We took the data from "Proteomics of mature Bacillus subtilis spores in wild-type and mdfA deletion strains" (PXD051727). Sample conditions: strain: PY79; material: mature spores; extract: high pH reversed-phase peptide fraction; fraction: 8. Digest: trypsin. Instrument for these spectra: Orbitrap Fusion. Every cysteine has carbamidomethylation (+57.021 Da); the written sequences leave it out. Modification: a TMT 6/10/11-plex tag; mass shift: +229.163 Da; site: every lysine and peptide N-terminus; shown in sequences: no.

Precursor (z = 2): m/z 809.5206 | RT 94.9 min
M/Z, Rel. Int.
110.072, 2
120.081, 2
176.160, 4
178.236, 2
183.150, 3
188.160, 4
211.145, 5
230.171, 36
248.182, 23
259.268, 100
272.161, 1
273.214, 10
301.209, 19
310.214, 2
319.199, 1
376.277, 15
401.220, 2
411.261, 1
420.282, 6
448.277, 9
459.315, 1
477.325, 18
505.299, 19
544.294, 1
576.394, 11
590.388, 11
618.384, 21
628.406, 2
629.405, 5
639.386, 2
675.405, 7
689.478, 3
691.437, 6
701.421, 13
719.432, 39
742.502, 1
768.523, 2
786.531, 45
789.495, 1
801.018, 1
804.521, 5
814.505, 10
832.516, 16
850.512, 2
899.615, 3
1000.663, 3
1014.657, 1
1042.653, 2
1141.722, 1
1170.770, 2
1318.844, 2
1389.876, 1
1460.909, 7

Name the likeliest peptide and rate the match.
AFGLTIPLVTK 99%

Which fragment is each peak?
120.081 (immonium F), 183.150 (int(IP-CO)), 211.145 (int(IP)), 230.171 (cleaved tag), 272.161 (int(GLT)), 273.214 (a1+), 301.209 (b1+), 310.214 (int(PLV)), 376.277 (y1+), 411.261 (int(PLVT)), 420.282 (a2+), 448.277 (b2+), 459.315 (y2-H2O+), 477.325 (y2+), 505.299 (b3+), 576.394 (y3+), 590.388 (a4+), 618.384 (b4+), 689.478 (y4+), 691.437 (a5+), 701.421 (b5-H2O+), 719.432 (b5+), 768.523 (y5-H2O+), 786.531 (y5+), 801.018 (precursor-NH3++), 804.521 (a6+), 814.505 (b6-H2O+), 832.516 (b6+), 899.615 (y6+), 1000.663 (y7+), 1014.657 (a8+), 1042.653 (b8+), 1141.722 (b9+), 1170.770 (y9+)

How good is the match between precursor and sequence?
A theoretical m/z of 809.5208 puts the error at -0.3 ppm.

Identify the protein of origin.
Tyrosine--tRNA ligase 1 (tyrS1, P22326), residues 217 to 227.

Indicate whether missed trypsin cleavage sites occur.
Zero missed sites.

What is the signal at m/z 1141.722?
m/z 1141.722 corresponds to b9+, i.e. the first 9 residues (AFGLTIPLV), charge 1+.